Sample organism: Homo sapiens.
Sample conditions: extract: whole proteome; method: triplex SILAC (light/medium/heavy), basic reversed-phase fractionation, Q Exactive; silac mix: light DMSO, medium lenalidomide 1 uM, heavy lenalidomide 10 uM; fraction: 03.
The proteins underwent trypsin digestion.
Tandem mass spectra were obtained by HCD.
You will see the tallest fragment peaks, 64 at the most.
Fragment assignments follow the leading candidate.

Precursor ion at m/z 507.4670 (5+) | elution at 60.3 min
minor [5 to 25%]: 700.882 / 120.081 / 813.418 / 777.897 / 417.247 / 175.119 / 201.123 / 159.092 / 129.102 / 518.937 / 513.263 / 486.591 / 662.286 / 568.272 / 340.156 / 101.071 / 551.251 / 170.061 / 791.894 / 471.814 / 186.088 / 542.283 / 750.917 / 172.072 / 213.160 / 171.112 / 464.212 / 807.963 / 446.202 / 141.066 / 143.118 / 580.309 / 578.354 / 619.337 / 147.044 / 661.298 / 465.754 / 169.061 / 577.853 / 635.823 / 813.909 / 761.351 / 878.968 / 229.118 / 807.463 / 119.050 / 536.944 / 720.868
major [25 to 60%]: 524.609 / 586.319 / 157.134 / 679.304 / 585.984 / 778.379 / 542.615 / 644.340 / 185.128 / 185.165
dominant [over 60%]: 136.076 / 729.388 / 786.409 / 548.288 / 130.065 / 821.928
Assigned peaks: 175.119 y1 +R, 417.247 y3 +LE, 465.754 y7²⁺, 644.340 y10²⁺ +DNK, 700.882 y11²⁺ +L, 729.388 y12²⁺ +G, 486.591 y12³⁺, 786.409 y13²⁺ +N, 524.609 y13³⁺, 821.928 y14²⁺ +A, 548.288 y14³⁺, 585.984 y15³⁺ +L, 464.212 b4, 551.251 b5 +S, 679.304 b6 +Q, 340.156 b6²⁺, 778.379 b7 +V, 635.823 y10-NH3²⁺, 777.897 y13-NH3²⁺, 813.418 y14-NH3²⁺, 446.202 b4-H2O, 661.298 b6-H2O, 761.351 b7-NH3, 143.118 internal GL-CO, 157.134 internal LA-CO, 171.112 internal GL, 172.072 internal NG, 185.128 internal LA, 185.165 internal VL-CO, 186.088 internal AN, 201.123 internal LD-CO, 213.160 internal VL, 229.118 internal LD, 101.071 immonium Q, 136.076 immonium Y, 586.319 y15³⁺ iso1
Likeliest peptide: DGKYSQVLANGLDNKLREDLER (very strong, 99%)
Modified residues: none; Chemical formula: C107H177N33O38; Backbone bonds with an ion: 12 of 21; From protein: Small ribosomal subunit protein uS13 (RPS18, P62269); Position in protein: 92-113; Order not shown by the fragments: D1-Y4, D13-K15, L16-D19, L20-E21